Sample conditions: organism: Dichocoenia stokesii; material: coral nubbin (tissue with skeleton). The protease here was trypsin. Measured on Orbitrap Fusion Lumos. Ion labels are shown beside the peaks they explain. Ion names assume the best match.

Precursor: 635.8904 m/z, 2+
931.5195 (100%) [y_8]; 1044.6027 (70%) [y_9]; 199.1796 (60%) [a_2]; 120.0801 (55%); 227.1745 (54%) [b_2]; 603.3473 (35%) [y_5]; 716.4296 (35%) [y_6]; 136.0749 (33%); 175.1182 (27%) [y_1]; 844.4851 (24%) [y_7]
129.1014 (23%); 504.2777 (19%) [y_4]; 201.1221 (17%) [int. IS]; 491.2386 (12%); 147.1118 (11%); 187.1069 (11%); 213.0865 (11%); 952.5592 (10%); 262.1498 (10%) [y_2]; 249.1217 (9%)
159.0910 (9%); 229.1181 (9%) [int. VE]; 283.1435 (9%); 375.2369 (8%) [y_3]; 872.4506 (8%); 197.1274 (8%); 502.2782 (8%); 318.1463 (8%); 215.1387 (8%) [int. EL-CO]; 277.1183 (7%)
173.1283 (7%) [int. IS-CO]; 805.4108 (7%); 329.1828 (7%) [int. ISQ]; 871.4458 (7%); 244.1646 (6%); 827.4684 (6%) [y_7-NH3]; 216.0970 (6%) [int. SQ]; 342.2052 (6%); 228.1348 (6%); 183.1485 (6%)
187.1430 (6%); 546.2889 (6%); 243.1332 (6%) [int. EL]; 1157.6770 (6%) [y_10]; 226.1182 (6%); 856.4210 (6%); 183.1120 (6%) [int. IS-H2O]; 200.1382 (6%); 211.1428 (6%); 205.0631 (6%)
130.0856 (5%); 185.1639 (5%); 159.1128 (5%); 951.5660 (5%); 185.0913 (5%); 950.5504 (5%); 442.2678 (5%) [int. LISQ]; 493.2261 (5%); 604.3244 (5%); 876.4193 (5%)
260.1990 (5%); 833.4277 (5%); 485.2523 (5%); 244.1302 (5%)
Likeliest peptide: LLISQLVELSR [99%]
PTMs: none
Monoisotopic mass: 1269.7656 Da
Intensity explained: 58%
Cleavages seen: 10 of 10
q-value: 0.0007